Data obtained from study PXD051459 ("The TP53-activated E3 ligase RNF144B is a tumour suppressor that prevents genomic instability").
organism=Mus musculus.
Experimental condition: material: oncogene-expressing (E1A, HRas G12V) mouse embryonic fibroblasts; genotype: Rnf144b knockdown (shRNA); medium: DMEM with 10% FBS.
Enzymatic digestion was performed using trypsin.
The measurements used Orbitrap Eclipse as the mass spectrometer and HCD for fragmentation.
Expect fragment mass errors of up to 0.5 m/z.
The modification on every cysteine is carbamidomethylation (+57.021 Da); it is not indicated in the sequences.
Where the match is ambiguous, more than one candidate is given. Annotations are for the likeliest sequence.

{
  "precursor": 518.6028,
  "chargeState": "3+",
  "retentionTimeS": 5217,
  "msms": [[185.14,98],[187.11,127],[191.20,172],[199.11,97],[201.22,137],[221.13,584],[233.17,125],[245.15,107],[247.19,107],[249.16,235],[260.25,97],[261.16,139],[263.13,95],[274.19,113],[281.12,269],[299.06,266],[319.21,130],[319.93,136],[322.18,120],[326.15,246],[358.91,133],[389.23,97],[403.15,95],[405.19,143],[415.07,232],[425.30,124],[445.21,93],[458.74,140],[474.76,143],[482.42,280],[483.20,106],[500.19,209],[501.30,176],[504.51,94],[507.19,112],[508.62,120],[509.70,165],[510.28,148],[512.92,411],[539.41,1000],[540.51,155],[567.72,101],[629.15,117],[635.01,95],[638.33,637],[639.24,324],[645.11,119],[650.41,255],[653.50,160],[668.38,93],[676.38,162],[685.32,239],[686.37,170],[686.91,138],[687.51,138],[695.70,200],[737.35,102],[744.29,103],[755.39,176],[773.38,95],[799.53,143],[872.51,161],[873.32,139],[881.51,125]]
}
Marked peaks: [(221.13, "a2"), (249.16, "b2"), (319.21, "y3"), (458.74, "b9^2"), (482.42, "y4"), (508.62, "b10^2"), (512.92, "precursor-H2O^3"), (539.41, "y5"), (540.51, "y5 isotope"), (638.33, "y6"), (639.24, "y6 isotope"), (737.35, "y7"), (881.51, "y9")]
Peptide call: TFPLDVGSVVGYSGR, confident
Modifications: none
Formula: C70H108N18O22
Share of listed intensity explained: 37%
From protein: Prolyl endopeptidase (Prep, Q9QUR6)
Residues: 374-388
Taxon: Mus musculus
Order taken from the database: T1-F2, P3-V6, G7-S8, S13-R15